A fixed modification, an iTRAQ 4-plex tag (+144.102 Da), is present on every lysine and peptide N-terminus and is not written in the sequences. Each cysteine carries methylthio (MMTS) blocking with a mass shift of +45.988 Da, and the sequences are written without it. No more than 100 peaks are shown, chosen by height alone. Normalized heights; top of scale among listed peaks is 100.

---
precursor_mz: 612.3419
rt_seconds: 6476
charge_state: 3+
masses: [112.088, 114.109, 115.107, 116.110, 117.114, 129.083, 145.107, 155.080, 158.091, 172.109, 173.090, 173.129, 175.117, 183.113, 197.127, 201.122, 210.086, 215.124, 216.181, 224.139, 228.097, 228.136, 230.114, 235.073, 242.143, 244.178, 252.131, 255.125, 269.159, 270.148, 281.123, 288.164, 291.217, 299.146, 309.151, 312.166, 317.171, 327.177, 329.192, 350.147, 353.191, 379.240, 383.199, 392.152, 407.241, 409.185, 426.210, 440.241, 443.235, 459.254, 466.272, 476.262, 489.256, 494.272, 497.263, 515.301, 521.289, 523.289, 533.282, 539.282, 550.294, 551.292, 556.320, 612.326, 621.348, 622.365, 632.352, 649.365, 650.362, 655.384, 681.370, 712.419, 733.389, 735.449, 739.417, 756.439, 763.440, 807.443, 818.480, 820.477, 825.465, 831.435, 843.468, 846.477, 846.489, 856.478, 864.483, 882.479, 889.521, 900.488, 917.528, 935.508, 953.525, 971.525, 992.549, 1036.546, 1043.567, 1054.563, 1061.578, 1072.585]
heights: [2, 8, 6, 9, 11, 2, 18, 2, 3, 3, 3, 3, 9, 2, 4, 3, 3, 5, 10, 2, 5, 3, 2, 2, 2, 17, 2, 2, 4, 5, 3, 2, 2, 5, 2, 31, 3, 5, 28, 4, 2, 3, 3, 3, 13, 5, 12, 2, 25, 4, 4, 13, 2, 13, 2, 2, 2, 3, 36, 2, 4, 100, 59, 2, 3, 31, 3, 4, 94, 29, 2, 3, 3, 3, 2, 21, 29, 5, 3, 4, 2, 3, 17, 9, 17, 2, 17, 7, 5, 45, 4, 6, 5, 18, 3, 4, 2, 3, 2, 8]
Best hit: VYSGVLTAGSTVLNPGR - high, 99%
Mods: only the fixed ones | Theoretical neutral mass: 1834.0070 Da | Backbone bonds with an ion: 15 of 16 | Source protein: Elongation factor G (fusA, B5ELX6) | Measured neutral mass: 1834.004 Da | Order not fixed by the main ion series: P15-G16
Peak labels: 112.09 immonium R-NH3, 114.11 tag reporter, 115.11 tag reporter, 116.11 tag reporter, 117.11 tag reporter, 145.11 tag ion, 155.08 internal PG, 158.09 y1-NH3, 173.09 internal TA, 173.13 internal TV-CO, 175.12 y1, 183.11 internal TV-H2O, 201.12 internal TV, 216.18 a1, 228.14 internal LN, 230.11 internal TAG, 244.18 b1, 270.15 y5-NH3^2, 312.17 y3-NH3, 329.19 y3, 379.24 a2, 407.24 b2, 426.21 y4-NH3, 443.24 y4, 466.27 a3, 476.26 b3-H2O, 494.27 b3, 533.28 b4-H2O, 551.29 b4, 556.32 y5, 622.37 a5, 632.35 b5-H2O, 650.36 b5, 655.38 y6, 735.45 a6, 739.42 y7-NH3, 756.44 y7, 763.44 b6, 825.47 y8-H2O, 843.47 y8, 846.49 b7-H2O, 864.48 b7, 882.48 y9-H2O, 900.49 y9, 917.53 b8-H2O, 953.53 y10-H2O, 971.53 y10, 992.55 b9, 1054.56 y11-H2O, 1061.58 b10-H2O, 1072.59 y11

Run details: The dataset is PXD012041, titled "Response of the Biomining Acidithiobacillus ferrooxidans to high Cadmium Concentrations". Species sampled: Acidithiobacillus ferrooxidans ATCC 53993. Experimental condition: strain: ATCC 53993; material: cells; itraq mix: control (114), adapted to 100 mM CdSO4 (115), 60 min shock in 75 mM CdSO4 (116). Proteolysis was carried out with trypsin. The data come from TripleTOF 5600.